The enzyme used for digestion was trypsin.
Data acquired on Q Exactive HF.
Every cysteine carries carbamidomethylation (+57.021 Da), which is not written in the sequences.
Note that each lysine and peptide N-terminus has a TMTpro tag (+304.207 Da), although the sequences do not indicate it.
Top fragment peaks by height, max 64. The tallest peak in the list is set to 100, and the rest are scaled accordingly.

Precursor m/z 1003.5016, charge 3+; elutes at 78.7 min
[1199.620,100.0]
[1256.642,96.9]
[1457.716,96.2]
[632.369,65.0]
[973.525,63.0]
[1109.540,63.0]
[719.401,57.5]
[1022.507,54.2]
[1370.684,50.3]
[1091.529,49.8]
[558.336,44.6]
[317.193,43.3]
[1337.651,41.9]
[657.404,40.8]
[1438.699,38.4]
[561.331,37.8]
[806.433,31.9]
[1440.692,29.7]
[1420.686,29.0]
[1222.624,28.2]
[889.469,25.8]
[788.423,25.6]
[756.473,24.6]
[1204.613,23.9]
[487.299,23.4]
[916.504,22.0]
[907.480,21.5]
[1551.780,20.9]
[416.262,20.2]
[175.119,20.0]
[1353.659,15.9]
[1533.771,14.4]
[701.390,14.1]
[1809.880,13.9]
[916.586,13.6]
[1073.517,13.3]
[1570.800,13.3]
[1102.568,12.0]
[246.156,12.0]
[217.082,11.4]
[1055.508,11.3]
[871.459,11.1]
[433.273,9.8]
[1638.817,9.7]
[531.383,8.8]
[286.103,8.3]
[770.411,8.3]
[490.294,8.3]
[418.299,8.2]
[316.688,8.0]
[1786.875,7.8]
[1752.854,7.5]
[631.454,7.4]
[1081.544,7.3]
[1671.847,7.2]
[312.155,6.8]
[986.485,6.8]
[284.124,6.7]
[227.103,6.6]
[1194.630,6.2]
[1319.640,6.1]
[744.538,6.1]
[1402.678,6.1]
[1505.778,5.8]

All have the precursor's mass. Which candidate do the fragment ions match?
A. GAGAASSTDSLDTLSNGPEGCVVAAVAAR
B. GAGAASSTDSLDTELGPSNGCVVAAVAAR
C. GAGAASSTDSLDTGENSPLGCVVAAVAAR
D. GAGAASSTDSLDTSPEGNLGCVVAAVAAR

It is A, GAGAASSTDSLDTLSNGPEGCVVAAVAAR. Matched ions (b and y): 34 for A, 25 for B, 25 for C and 25 for D.

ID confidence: secure, 99%
Identified fragments: 175.119 -> y1 | 246.156 -> y2 | 317.193 -> y3 | 416.262 -> y4 | 487.299 -> y5 | 558.336 -> y6 | 657.404 -> y7 | 756.473 -> y8 | 916.504 -> y9 | 973.525 -> y10 | 1102.568 -> y11 | 1199.620 -> y12 | 1256.642 -> y13 | 1370.684 -> y14 | 1457.716 -> y15 | 1570.800 -> y16 | 1671.847 -> y17 | 1786.875 -> y18 | 433.273 -> b2 | 490.294 -> b3 | 561.331 -> b4 | 632.369 -> b5 | 719.401 -> b6 | 806.433 -> b7 | 907.480 -> b8 | 1022.507 -> b9 | 1109.540 -> b10 | 1222.624 -> b11 | 1337.651 -> b12 | 1438.699 -> b13 | 1551.780 -> b14 | 1638.817 -> b15 | 1752.854 -> b16 | 1809.880 -> b17 | 1353.659 -> y14-NH3 | 1440.692 -> y15-NH3 | 701.390 -> b6-H2O | 788.423 -> b7-H2O | 889.469 -> b8-H2O | 1091.529 -> b10-H2O | 1204.613 -> b11-H2O | 1319.640 -> b12-H2O | 1420.686 -> b13-H2O | 1533.771 -> b14-H2O | 1081.544 -> a10 | 1194.630 -> a11 | 217.082 -> int. TD | 227.103 -> int. PE | 284.124 -> int. GPE